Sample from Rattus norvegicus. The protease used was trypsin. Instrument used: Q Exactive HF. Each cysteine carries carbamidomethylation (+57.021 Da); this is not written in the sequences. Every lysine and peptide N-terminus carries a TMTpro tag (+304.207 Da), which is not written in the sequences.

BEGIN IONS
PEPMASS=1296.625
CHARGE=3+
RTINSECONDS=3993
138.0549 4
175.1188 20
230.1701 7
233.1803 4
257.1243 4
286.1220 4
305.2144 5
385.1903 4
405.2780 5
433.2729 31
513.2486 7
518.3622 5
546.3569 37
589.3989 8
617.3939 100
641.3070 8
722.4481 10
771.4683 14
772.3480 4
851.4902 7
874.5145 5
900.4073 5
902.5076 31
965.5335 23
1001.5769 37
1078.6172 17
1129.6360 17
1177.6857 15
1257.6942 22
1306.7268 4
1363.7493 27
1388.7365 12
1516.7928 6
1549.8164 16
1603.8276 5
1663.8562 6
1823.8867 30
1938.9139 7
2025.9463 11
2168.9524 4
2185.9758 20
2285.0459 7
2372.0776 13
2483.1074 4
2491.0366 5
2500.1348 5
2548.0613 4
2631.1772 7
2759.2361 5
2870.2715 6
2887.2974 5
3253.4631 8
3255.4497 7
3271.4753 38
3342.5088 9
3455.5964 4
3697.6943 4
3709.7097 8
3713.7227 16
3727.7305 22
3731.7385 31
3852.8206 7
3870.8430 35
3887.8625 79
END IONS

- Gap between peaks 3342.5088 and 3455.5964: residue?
  The step is 113.0876; leucine or isoleucine (L/I) has residue mass 113.0841 and matches it.

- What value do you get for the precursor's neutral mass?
  The expression (m/z − 1.00728) × 3 evaluates to 3886.853 Da.

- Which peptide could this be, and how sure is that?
  QLAPGMVQQMQSVCSDCNGEGEVINEKDR (almost certain, 99%)

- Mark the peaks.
  - 175.1188: y1
- 722.4481: y3
- 851.4902: y4
- 965.5335: y5
- 1078.6172: y6
- 1177.6857: y7
- 1306.7268: y8
- 1363.7493: y9
- 1549.8164: y11
- 1663.8562: y12
- 1823.8867: y13
- 1938.9139: y14
- 2025.9463: y15
- 2185.9758: y16
- 2285.0459: y17
- 2372.0776: y18
- 2500.1348: y19
- 2631.1772: y20
- 2759.2361: y21
- 2887.2974: y22
- 3271.4753: y26
- 3342.5088: y27
- 3455.5964: y28
- 433.2729: b1
- 546.3569: b2
- 617.3939: b3
- 771.4683: b5
- 902.5076: b6
- 1001.5769: b7
- 1129.6360: b8
- 1257.6942: b9
- 1388.7365: b10
- 1516.7928: b11
- 1603.8276: b12
- 3713.7227: b28
- 2168.9524: y16-NH3
- 2483.1074: y19-NH3
- 2870.2715: y22-NH3
- 3253.4631: y26-H2O
- 405.2780: a1
- 518.3622: a2
- 589.3989: a3
- 874.5145: a6
- 3887.8625: prec
- 257.1243: int QQ
- 286.1220: int PGM
- 385.1903: int PGMV
- 513.2486: int PGMVQ
- 641.3070: int PGMVQQ
- 305.2144: cleaved tag

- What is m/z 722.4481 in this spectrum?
  You are looking at y3 at m/z 722.4481, which corresponds to the last 3 residues (KDR), charge 1+.